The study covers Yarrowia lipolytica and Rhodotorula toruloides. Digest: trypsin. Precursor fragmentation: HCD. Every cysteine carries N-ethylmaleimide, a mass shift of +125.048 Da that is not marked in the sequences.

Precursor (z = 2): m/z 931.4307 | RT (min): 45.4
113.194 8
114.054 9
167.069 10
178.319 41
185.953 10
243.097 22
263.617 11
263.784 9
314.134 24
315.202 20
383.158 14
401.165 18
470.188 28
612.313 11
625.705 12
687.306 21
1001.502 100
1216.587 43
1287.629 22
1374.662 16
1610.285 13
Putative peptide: (ac)-AEASSSASQPAQQFDPAK [99%]
Modified residues: acetylation on the N-terminus
Molecular formula: C78H120N22O31
Theoretical neutral mass: 1860.8490 Da
Precursor mass error: -1.1 ppm
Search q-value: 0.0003
From protein: ATP-dependent 26S proteasome regulatory subunit (FGENESH: predicted gene_7.338, A0A0K3CHI5)
Species: Rhodotorula toruloides
Neutral mass: 1860.847 Da
Peak annotations: 315.202: y(3); 1001.502: y(9); 1216.587: y(11); 1287.629: y(12); 1374.662: y(13); 114.054: b(1); 243.097: b(2); 314.134: b(3); 401.165: b(4); 383.158: b(4)-H2O; 470.188: b(5)-H2O; 687.306: internal-PAQQFD